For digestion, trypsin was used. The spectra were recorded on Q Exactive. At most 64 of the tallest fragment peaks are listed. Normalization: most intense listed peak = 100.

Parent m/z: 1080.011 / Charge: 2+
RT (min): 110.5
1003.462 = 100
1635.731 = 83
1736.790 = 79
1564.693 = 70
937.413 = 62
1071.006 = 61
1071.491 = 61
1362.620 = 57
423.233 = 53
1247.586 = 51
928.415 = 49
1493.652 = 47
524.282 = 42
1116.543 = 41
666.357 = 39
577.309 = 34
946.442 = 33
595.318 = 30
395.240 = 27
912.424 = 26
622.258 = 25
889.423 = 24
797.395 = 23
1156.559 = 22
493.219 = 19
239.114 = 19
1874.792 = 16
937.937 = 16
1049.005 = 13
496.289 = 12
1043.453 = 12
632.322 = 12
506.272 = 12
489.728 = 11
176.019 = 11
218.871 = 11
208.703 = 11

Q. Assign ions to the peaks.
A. y4 at 493.219, y5 at 622.258, y8 at 889.423, y9 at 946.442, y10 at 1003.462, y11 at 1116.543, y12 at 1247.586, y13 at 1362.620, y14 at 1493.652, y15 at 1564.693, y16 at 1635.731, y17 at 1736.790, y18(2+) at 937.413, b4 at 423.233, b5 at 524.282, b6 at 595.318, b7 at 666.357, b8 at 797.395, b9 at 912.424, b10 at 1043.453, b11 at 1156.559, b5-H2O at 506.272, b6-H2O at 577.309, a4 at 395.240, a5 at 496.289, prec-H2O(2+) at 1071.006, prec-NH3(2+) at 1071.491, internal HT at 239.114

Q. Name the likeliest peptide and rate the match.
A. TAIHTAAMDMLGGPGIESQCR, 0.99